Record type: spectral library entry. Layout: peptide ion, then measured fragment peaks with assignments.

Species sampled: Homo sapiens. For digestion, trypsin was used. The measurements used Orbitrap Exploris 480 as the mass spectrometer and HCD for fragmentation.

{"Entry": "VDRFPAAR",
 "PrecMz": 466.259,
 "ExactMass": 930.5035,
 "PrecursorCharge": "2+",
 "data": [[359.211, 100, "y6(2+)"], [175.119, 52, "y1"], [414.246, 40, "y4"], [815.416, 38, "y7-NH3"], [561.314, 33, "y5"], [757.399, 23, "b7"], [729.404, 22, "a7"], [686.362, 20, "b6"], [371.204, 17, "b3"], [158.092, 15, "y1-NH3"], [700.389, 13, "y6-NH3"], [354.177, 11, "b3-NH3"], [518.272, 10, "b4"], [775.410, 10], [658.370, 10, "a6"], [457.746, 9, "prec-NH3(2+)"], [350.698, 8, "y6-NH3(2+)"], [215.103, 8, "b2"], [457.253, 8, "prec-H2O(2+)"], [229.130, 7, "y2-NH3"], [187.108, 7, "a2"], [416.725, 7, "y7(2+)"], [818.400, 6], [329.687, 6], [255.108, 6], [129.102, 5], [703.373, 5], [169.097, 5, "int(PA)"], [543.304, 4], [120.081, 3, "imm(F)"], [544.286, 3, "y5-NH3"], [515.308, 3], [246.156, 2, "y2"], [230.114, 2], [259.155, 2], [685.378, 1], [615.326, 1, "b5"]]}
Confidence: secure

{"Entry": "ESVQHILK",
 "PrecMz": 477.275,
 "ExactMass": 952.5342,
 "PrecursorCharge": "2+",
 "data": [[147.113, 100, "y1"], [136.076, 88], [130.086, 69, "y1-NH3"], [129.102, 68, "y1-H2O"], [563.258, 47, "b5-H2O"], [260.197, 46, "y2"], [510.341, 37, "y4"], [468.270, 28, "prec-H2O(2+)"], [251.150, 28, "int(HI)"], [676.342, 26, "b6-H2O"], [621.373, 25, "y5-NH3"], [638.399, 25, "y5"], [373.281, 24, "y3"], [223.156, 22, "int(HI-CO)"], [199.071, 20, "b2-H2O"], [189.087, 20, "a2"], [535.263, 17], [249.098, 17], [737.468, 15, "y6"], [362.182, 15], [379.209, 14, "int(QHI)"], [217.082, 14, "b2"], [249.160, 13], [620.389, 12], [365.194, 11, "int(VQH)"], [412.754, 10, "y7(2+)"], [581.268, 10, "b5"], [369.238, 9, "y6(2+)"], [789.426, 9, "b7-H2O"], [824.499, 8, "y7"], [364.234, 8, "int(HIL)"], [452.225, 7, "int(SVQH)"], [750.273, 6], [807.438, 4, "b7"], [727.437, 4], [914.342, 2], [856.388, 2], [885.345, 2], [813.343, 1]]}
Confidence: secure

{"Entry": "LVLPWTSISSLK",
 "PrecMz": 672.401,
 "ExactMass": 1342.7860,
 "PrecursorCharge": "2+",
 "data": [[213.159, 100, "b2"], [1018.555, 97, "y9"], [185.165, 75, "a2"], [509.781, 68, "y9(2+)"], [735.425, 50, "y7"], [921.503, 36, "y8"], [136.076, 23], [256.144, 20, "int(PW-CO)"], [284.139, 20, "int(PW)"], [129.102, 18, "y1-H2O"], [434.261, 16, "y4"], [1131.640, 16, "y10"], [120.081, 16], [634.377, 15, "y6"], [413.208, 15], [500.775, 13, "y9-H2O(2+)"], [207.113, 12], [147.113, 12, "y1"], [385.187, 10, "int(PWT)"], [159.091, 10, "imm(W)"], [527.245, 9], [211.144, 8, "int(LP)"], [825.406, 8], [228.134, 7], [547.344, 6, "y5"], [761.345, 6], [567.292, 6], [903.496, 5, "y8-H2O"], [310.140, 5], [854.439, 5], [472.219, 5, "int(PWTS)"], [874.434, 5], [454.208, 4], [326.244, 4, "b3"], [399.188, 4], [328.150, 4], [1000.551, 4, "y9-H2O"], [1059.504, 4], [754.370, 4], [325.186, 4], [640.329, 3], [723.346, 3], [741.355, 3], [808.382, 3], [452.740, 3, "y8-NH3(2+)"], [654.327, 3], [498.267, 2], [1170.667, 2], [872.451, 2], [1230.709, 2, "y11"]]}
Confidence: secure

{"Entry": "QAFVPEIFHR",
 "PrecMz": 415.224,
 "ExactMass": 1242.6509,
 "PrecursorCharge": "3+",
 "data": [[120.081, 100, "imm(F)"], [572.330, 65, "y4"], [399.716, 61, "y6(2+)"], [459.246, 61, "y3"], [344.976, 53], [701.373, 49, "y5"], [428.229, 43, "b4-H2O"], [227.103, 40, "int(PE)"], [175.119, 39, "y1"], [798.426, 36, "y6"], [171.149, 26], [219.149, 26], [199.107, 25, "int(PE-CO)"], [155.081, 23], [329.160, 21, "b3-H2O"], [312.178, 21, "y2"], [182.092, 14, "b2-H2O"], [654.324, 13, "b6-H2O"], [347.171, 10, "b3"], [381.705, 10], [683.361, 9, "y5-H2O"], [230.127, 8, "y3(2+)"], [219.113, 7, "int(AF)"], [295.151, 7, "y2-NH3"], [200.621, 6], [624.312, 3, "int(PEIFH)"], [781.405, 3, "y6-NH3"], [515.332, 3], [1170.556, 3], [555.305, 2, "y4-NH3"], [610.765, 2], [1214.549, 2], [771.882, 2], [504.163, 2]]}
Confidence: secure